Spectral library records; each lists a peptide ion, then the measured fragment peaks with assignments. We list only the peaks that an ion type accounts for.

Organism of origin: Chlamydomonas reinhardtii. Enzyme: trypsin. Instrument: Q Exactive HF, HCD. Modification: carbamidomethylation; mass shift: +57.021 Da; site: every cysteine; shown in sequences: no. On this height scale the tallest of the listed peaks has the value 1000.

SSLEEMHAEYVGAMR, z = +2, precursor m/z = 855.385
* x=104.053 y=125 M immonium
* x=110.072 y=379 H immonium
* x=136.076 y=156 Y immonium
* x=147.077 y=98 a2
* x=175.071 y=123 b2
* x=175.119 y=730 y1
* x=243.134 y=220 internal-LE
* x=259.092 y=137 internal-EE
* x=260.108 y=137 internal-GAM
* x=270.144 y=391 b3-18
* x=288.156 y=137 b3
* x=289.131 y=104 y2-17
* x=306.161 y=102 y2
* x=417.197 y=253 b4
* x=434.219 y=396 y4
* x=517.247 y=408 y9^2+
* x=528.232 y=130 b5-18
* x=533.288 y=139 y5
* x=546.240 y=328 b5
* x=582.767 y=105 y10^2+
* x=647.283 y=112 y11^2+
* x=696.350 y=374 y6
* x=825.390 y=502 y7
* x=885.376 y=137 b8
* x=896.427 y=1000 y8
* x=1033.490 y=854 y9
* x=1164.534 y=377 y10
* x=1276.544 y=115 b11
* x=1293.566 y=277 y11
Est. probability: 99%